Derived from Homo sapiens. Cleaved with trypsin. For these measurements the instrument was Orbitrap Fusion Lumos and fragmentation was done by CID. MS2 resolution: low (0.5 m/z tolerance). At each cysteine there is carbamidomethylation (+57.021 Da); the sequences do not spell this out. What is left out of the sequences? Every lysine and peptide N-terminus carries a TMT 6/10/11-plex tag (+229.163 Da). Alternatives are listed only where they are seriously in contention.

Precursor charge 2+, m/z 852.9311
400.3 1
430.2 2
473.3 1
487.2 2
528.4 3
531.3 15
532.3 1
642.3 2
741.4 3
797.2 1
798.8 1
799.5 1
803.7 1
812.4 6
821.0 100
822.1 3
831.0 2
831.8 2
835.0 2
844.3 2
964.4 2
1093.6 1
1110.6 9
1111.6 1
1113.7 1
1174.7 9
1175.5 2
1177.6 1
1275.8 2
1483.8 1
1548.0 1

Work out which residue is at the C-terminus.
Arginine, symbol R.

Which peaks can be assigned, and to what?
y4 430.2, y5 +T 531.3, y9 964.4, b2 +AV 400.3, b3 +Q 528.4, b4 +N 642.3, b5 +V 741.4, b9 1174.7, b10 +T 1275.8, y5 isotope 532.3, b9 isotope 1175.5

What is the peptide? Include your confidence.
AVQNVGNM(ox)DTPASR 99%

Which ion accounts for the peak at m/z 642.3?
m/z 642.3 is due to b4, that is, the first 4 residues (AVQN), charge 1+.

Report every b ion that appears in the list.
b2, b3, b4, b5, b9 and b10.